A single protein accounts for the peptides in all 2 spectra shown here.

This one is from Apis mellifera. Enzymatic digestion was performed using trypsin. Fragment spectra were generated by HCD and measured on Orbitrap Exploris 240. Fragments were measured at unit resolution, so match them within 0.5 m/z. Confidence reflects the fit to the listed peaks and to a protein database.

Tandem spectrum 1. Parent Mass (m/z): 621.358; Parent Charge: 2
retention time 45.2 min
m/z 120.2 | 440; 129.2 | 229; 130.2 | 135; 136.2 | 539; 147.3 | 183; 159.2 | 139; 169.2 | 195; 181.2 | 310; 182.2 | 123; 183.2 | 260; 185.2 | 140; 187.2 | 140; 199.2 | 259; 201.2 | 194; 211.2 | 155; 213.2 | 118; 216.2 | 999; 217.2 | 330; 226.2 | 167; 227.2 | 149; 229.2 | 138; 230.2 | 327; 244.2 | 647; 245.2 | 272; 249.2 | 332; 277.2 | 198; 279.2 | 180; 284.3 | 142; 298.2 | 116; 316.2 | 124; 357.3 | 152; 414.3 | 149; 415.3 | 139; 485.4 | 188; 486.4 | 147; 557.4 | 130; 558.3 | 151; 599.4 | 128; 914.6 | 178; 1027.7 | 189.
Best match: SQIDSLLAGLPK, probability 0.99
Fragment matches: 129.2 -> y1-H2O, 147.3 -> y1, 216.2 -> b2, 226.2 -> y2-H2O, 244.2 -> y2, 357.3 -> y3, 414.3 -> y4, 485.4 -> y5

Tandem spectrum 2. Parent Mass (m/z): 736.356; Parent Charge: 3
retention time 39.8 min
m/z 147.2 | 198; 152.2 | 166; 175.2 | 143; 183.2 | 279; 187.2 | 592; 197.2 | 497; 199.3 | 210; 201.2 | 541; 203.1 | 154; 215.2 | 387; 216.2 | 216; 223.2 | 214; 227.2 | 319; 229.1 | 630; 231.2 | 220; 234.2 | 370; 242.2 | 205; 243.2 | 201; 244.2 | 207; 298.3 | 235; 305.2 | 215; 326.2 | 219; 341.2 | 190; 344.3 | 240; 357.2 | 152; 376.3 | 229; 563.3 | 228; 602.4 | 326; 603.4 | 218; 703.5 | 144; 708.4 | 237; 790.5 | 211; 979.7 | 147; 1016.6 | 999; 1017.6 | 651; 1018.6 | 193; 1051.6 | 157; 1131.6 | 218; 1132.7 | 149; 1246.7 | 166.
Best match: LTEVENLYHEFETPEAASK, probability 0.99
Fragment matches: 147.2 -> y1, 187.2 -> a2, 197.2 -> b2-H2O, 215.2 -> b2, 234.2 -> y2, 305.2 -> y3, 326.2 -> b3-H2O, 344.3 -> b3, 376.3 -> y4, 602.4 -> y6, 703.5 -> y7, 979.7 -> y9

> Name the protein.
Nucleolar protein 58 (413935, A0A7M7GVE0).

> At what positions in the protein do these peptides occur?
LTEVENLYHEFETPEAASK (22-40), SQIDSLLAGLPK (121-132).

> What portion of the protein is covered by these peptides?
That is 31 of 578 residues, so 5%.